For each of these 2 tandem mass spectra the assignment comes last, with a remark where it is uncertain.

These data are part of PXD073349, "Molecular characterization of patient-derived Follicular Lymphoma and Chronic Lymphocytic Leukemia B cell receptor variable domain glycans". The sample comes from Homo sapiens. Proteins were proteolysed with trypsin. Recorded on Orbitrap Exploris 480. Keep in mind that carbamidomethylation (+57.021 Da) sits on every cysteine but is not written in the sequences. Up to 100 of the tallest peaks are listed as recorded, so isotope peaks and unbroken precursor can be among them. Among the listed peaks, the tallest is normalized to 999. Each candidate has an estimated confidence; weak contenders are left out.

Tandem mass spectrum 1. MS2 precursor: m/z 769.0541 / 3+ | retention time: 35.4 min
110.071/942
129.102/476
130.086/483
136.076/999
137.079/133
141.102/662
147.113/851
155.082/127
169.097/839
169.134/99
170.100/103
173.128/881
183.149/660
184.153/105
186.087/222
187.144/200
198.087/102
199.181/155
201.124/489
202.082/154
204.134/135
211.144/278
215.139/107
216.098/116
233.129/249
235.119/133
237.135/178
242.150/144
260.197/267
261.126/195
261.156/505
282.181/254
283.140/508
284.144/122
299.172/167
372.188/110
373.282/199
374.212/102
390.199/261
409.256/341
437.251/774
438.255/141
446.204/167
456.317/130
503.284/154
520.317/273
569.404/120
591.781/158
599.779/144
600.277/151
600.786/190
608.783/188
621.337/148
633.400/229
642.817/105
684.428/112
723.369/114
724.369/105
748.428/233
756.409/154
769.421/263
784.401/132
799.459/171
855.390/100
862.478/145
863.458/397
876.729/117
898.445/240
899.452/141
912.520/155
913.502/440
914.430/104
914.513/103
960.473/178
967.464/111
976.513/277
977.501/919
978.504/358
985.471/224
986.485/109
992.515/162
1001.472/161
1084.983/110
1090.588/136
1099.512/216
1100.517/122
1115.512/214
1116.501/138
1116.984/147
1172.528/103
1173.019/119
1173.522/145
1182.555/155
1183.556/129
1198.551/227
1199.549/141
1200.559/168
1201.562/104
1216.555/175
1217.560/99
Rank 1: no reliable match

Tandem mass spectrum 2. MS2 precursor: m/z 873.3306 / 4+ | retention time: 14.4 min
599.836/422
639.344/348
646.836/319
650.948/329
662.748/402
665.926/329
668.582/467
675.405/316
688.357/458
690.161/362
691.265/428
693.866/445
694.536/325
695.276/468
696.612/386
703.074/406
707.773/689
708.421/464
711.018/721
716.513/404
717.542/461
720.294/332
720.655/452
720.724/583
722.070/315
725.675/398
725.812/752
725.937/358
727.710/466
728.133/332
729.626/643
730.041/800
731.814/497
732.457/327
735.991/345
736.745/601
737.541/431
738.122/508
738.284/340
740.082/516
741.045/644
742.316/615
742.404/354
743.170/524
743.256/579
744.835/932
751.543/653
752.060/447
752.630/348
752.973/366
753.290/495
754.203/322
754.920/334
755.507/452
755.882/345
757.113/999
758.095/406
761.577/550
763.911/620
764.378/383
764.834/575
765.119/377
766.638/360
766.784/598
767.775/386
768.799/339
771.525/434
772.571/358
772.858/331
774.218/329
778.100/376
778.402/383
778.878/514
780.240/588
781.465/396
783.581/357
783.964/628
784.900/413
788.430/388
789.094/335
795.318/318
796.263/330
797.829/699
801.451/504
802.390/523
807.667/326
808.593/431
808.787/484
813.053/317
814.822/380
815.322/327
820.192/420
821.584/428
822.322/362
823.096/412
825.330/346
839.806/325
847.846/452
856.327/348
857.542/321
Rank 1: unknown